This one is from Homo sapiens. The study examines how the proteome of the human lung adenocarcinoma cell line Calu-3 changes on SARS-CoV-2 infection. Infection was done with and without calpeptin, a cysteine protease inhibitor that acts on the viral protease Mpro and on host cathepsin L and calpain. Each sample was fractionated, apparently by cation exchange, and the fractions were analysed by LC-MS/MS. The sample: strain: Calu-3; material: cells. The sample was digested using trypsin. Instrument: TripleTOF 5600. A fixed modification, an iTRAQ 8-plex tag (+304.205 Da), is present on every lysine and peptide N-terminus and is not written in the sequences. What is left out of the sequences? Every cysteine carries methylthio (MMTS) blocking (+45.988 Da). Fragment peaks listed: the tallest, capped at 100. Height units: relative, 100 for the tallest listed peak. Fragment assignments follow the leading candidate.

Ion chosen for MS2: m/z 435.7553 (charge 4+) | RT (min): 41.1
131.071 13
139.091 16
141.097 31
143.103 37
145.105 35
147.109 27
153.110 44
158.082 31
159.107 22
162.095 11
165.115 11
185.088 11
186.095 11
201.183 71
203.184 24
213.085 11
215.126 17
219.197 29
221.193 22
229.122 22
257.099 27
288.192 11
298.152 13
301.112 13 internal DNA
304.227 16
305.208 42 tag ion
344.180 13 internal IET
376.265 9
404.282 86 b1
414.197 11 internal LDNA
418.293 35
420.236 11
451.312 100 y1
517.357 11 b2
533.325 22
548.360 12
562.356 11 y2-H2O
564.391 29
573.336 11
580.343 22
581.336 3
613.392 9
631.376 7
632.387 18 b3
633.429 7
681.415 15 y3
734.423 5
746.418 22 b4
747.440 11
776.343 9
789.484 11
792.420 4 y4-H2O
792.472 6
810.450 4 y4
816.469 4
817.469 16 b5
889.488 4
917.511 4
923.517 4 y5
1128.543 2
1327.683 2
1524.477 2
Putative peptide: VLDNAIETEK, probability 99%
Modifications: only the fixed ones
Formula: C62[13C]14H130N18[15N]2O25
Theoretical neutral mass: 1738.9926 Da
Mass error: -0.3 ppm
Matched intensity: 32%
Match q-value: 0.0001
Neutral mass: 1738.992 Da